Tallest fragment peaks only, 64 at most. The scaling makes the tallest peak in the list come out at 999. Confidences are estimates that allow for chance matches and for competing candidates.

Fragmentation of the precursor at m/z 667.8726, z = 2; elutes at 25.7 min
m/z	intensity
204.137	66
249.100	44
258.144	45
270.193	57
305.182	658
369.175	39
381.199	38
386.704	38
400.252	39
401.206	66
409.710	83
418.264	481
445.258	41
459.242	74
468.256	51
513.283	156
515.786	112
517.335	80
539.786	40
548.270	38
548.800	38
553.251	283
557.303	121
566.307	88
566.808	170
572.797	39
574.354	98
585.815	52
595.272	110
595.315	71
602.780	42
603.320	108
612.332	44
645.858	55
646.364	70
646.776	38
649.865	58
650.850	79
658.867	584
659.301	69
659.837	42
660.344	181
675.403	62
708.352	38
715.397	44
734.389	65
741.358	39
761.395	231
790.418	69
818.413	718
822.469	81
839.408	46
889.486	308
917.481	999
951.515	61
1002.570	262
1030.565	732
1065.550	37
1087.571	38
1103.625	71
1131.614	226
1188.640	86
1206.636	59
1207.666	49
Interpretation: IRNEFTGVLTGK, high, 85%; or LRNEFTGVLTGK, very low, 15%
The sequence fits with Ile and with Leu.
Modifications: none
Elemental formula: C59H99N17O18
Precursor error: -3.6 ppm
Intensity explained: 76%
Cleavages seen: 10 of 11
Neutral mass: 1333.731 Da
Annotated peaks, taking the likeliest candidate:
917.481 → b8
1030.565 → b9
818.413 → b7
305.182 → y3
658.867 → parent-H2O(2+)
418.264 → y4
889.486 → a8
1002.570 → a9
761.395 → b6
1131.614 → b10
660.344 → b5
513.283 → b4
557.303 → b10-H2O(2+)
515.786 → b9(2+)
574.354 → y6
566.307 → b10(2+)
1188.640 → b11
409.710 → b7(2+)
822.469 → y8
517.335 → y5
459.242 → b8(2+)
790.418 → a7
204.137 → y2
675.403 → y7
951.515 → y9
270.193 → b2
585.815 → b11-H2O(2+)
258.144 → int. TGV
400.252 → y4-H2O
381.199 → b6(2+)
1065.550 → y10

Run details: The biological source of the sample is Flavobacterium sp. F52. The sample: strain: DSM2064 (UW101); material: whole cells; medium: minimal A medium with xyloglucan. Proteolysis: trypsin. Acquisition was done on Orbitrap Fusion.